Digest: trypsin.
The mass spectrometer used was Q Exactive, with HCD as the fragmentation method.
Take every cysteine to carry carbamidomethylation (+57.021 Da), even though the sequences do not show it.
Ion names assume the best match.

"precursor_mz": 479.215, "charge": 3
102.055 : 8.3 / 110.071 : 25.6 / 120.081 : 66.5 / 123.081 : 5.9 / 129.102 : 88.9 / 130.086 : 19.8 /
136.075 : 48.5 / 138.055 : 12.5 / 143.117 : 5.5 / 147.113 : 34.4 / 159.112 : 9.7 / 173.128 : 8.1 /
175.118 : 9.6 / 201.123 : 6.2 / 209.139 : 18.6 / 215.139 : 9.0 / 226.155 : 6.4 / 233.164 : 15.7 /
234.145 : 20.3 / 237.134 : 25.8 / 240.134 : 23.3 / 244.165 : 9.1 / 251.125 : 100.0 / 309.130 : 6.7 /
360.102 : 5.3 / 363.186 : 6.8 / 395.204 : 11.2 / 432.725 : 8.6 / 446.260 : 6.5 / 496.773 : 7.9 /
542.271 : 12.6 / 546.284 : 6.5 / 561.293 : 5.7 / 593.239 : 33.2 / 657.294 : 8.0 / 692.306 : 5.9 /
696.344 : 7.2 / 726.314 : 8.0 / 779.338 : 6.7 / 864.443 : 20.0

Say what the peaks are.
y1 +K (147.11), y2 +S (234.15), y3 +E (363.19), y5 +DD (593.24), y6 +V (692.31), y7 +S (779.34), b2 +HV (237.13), b4 +TG (395.20), b5 +F (542.27), b6 +D (657.29), y1-H2O (129.10), y1-NH3 (130.09), b7-H2O (726.31), a2 (209.14), int(VT-CO) (173.13), int(VT) (201.12), int(DDE) (360.10), Imm-E (102.06), Imm-H (110.07), Imm-F (120.08)

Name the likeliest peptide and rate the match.
HVTGFDSVDDESK - 99%

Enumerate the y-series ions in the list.
y1, y2, y3, y5, y6 and y7.

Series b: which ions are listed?
b2, b4, b5 and b6.

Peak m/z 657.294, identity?
The ion observed at m/z 657.294 is b6. It represents the first 6 residues (HVTGFD), charge 1+.